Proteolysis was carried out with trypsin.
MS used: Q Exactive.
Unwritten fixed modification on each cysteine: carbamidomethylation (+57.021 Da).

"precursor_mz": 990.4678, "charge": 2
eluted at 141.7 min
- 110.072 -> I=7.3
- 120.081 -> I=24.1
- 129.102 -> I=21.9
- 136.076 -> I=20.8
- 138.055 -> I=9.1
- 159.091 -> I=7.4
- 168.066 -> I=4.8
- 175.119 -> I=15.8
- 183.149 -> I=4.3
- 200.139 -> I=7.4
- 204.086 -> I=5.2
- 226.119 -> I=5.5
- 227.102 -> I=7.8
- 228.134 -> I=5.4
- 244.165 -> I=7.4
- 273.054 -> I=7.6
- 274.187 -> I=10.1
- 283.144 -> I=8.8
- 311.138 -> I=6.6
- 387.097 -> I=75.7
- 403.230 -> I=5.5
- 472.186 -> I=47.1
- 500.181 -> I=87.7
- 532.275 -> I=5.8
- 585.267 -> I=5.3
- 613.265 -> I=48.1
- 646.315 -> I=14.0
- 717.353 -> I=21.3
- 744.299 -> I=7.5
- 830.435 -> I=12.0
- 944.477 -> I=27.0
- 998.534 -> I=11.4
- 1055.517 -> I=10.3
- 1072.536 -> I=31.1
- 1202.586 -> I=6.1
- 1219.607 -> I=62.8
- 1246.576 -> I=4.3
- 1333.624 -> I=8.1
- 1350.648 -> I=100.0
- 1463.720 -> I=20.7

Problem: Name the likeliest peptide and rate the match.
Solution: CENLIMFQNLANEEVR
Conf.: confident, 99%

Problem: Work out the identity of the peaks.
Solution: imm F = 120.081, y1 = 175.119, internal NL-28 = 200.139, internal NL = 228.134, y2 = 274.187, b3-17 = 387.097, y3 = 403.230, b4-17 = 500.181, y4 = 532.275, b5-17 = 613.265, y5 = 646.315, y6 = 717.353, b6-17 = 744.299, y7 = 830.435, y8 = 944.477, y9-17 = 1055.517, y9 = 1072.536, y10-17 = 1202.586, y10 = 1219.607, y11-17 = 1333.624, y11 = 1350.648, y12 = 1463.720